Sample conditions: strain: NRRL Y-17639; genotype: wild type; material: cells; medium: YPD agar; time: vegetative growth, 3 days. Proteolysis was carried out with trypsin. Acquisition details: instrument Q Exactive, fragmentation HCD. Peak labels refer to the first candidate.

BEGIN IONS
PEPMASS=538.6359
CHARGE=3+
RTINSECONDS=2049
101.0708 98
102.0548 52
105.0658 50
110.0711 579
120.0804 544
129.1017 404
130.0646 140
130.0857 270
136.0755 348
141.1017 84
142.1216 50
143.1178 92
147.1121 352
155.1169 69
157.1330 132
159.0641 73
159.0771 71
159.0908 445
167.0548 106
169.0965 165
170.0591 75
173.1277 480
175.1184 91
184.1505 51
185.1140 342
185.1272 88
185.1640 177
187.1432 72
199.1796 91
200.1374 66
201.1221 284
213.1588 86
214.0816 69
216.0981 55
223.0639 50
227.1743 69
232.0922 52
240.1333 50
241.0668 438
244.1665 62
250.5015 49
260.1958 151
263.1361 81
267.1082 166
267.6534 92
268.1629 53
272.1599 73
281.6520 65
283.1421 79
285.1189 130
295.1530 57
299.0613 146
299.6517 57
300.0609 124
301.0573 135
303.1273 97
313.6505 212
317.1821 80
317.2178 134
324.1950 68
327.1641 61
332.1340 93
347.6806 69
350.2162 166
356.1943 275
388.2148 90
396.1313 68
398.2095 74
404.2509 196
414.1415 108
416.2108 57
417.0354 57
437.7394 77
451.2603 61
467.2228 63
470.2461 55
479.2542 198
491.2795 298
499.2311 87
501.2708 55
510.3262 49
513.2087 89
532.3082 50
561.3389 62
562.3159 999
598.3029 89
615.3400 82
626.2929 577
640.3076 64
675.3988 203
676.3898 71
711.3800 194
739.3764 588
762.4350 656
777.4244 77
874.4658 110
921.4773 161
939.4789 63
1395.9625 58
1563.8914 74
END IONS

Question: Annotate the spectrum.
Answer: y1+ 147.1121; y2+ 260.1958; y3+ 317.2178; y4+ 404.2509; y5+ 491.2795; y6+ 562.3159; y7+ 675.3988; y8+ 762.4350; b2+ 213.1588; b3+ 350.2162; b4+ 479.2542; b4++ 240.1333; b5+ 626.2929; b5++ 313.6505; b6+ 739.3764; b8++ 470.2461; y1-H2O+ 129.1017; y1-NH3+ 130.0857; b8-H2O+ 921.4773; a2+ 185.1640; a4+ 451.2603; a6+ 711.3800; int SSG-H2O 214.0816; int SSG 232.0922; int SIA 272.1599; int ASSG 303.1273; int HEM[Oxidation]-H2O 396.1313; int HEM[Oxidation] 414.1415; E immonium 102.0548; H immonium 110.0711

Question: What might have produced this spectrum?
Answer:
- VIHEM[Oxidation]LLSIASSGIK: 0.99